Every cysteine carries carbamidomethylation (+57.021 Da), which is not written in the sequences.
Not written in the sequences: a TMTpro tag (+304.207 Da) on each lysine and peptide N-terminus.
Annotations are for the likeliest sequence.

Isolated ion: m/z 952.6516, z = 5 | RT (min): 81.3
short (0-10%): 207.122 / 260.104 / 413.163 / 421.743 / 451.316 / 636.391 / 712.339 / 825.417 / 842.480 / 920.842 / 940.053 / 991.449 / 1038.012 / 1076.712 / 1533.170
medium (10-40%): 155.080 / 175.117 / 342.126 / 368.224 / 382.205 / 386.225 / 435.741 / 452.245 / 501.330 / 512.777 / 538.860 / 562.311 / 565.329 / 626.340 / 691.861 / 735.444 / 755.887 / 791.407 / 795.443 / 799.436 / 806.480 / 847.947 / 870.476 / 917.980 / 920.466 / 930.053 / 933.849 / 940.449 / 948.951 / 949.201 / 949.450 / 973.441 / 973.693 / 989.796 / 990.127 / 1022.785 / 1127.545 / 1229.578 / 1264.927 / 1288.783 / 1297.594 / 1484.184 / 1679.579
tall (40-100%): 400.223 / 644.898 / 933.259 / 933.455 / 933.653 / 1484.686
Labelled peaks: 155.080 [internal-PG], 175.117 [y1], 260.104 [internal-QM], 342.126 [internal-PED], 382.205 [internal-PGVQ], 400.223 [b4²⁺], 413.163 [internal-PEDA], 435.741 [b5²⁺], 452.245 [b1], 501.330 [b2-CH4SO], 512.777 [b7²⁺], 538.860 [y6²⁺], 562.311 [b8²⁺], 565.329 [b2], 626.340 [b9²⁺], 636.391 [y8-NH3²⁺], 644.898 [y8²⁺], 691.861 [b10²⁺], 735.444 [b4-CH4SO], 755.887 [b11²⁺], 791.407 [b12²⁺], 795.443 [y11²⁺], 799.436 [b4], 806.480 [b5-CH4SO], 842.480 [a5], 847.947 [b13²⁺], 870.476 [b5], 1038.012 [y16-H3PO4²⁺], 1076.712 [y6], 1288.783 [y8], 1484.184 [y24-H3PO4²⁺], 1484.686 [y24-H3PO4²⁺ iso1], 1533.170 [y24²⁺]
Rank 1: M(ox)LPHAPGVQMQAIPEDAVHEDS(ph)GDEDGEDPDKRISIR (99%)
Modified residues: oxidation on M1 and phosphorylation on S22
Chemical formula: C185[13C]14H319N52[15N]4O72PS2
Theoretical neutral mass: 4758.2552 Da
Error: -7.0 ppm
Bonds covered: 15 of 36
Measured neutral mass: 4758.222 Da
Order not shown by the fragments: P3-H4, P6-G7, P14-D26, G27-D29, P30-D31, K32-I36

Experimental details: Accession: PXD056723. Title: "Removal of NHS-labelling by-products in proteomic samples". Species in the dataset: Homo sapiens and Bos taurus. Digestion protease: trypsin. Setup: Orbitrap Ascend, HCD.